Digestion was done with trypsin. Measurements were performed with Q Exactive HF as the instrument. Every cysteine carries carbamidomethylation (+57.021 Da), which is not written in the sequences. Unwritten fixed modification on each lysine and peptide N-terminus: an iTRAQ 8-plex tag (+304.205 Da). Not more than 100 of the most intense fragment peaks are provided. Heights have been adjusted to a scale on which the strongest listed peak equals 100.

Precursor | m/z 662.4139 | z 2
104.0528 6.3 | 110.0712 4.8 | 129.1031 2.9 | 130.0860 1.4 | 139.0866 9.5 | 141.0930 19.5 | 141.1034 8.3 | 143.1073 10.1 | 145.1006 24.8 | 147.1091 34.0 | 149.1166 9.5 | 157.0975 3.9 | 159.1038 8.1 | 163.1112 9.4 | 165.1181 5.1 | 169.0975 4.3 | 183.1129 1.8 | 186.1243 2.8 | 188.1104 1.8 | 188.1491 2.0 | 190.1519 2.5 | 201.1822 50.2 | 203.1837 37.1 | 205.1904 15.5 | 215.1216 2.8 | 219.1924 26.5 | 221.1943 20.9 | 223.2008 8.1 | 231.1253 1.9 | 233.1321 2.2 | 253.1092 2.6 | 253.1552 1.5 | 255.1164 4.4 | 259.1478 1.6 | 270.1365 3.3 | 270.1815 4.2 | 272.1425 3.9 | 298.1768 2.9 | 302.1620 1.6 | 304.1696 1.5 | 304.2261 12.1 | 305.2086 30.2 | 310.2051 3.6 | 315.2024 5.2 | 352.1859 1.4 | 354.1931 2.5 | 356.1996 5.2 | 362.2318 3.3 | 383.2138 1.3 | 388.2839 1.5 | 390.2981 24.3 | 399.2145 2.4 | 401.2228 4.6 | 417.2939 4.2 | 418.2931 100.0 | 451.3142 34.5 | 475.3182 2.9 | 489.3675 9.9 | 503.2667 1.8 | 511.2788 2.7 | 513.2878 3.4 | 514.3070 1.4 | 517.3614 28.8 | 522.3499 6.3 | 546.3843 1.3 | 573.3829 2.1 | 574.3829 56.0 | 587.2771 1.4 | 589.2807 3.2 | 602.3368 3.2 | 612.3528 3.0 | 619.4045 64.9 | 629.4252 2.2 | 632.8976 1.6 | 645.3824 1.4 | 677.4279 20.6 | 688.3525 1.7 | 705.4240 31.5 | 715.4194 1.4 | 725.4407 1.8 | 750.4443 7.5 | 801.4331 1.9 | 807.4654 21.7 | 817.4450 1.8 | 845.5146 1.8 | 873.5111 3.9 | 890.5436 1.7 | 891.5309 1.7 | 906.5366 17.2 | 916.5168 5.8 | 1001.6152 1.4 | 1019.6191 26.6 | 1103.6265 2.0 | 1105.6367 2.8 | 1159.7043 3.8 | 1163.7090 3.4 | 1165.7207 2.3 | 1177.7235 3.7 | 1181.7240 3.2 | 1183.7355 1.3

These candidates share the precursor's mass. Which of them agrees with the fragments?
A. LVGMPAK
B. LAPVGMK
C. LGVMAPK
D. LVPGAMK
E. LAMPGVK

LVGMPAK, labeled A. Matched b and y ions per candidate: 11 for A, 4 for B, 9 for C, 6 for D and 4 for E.

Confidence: firm
Interpreted peaks: immonium M = 104.0528 | internal-VG-CO = 129.1031 | internal-VG = 157.0975 | internal-PA = 169.0975 | cleaved tag = 305.2086 | a1 = 390.2981 | b1 = 418.2931 | y1 = 451.3142 | a2 = 489.3675 | b2 = 517.3614 | y2 = 522.3499 | a3 = 546.3843 | b3 = 574.3829 | y3 = 619.4045 | a4 = 677.4279 | b4 = 705.4240 | y4 = 750.4443 | y5 = 807.4654 | a6 = 845.5146 | b6 = 873.5111 | y6 = 906.5366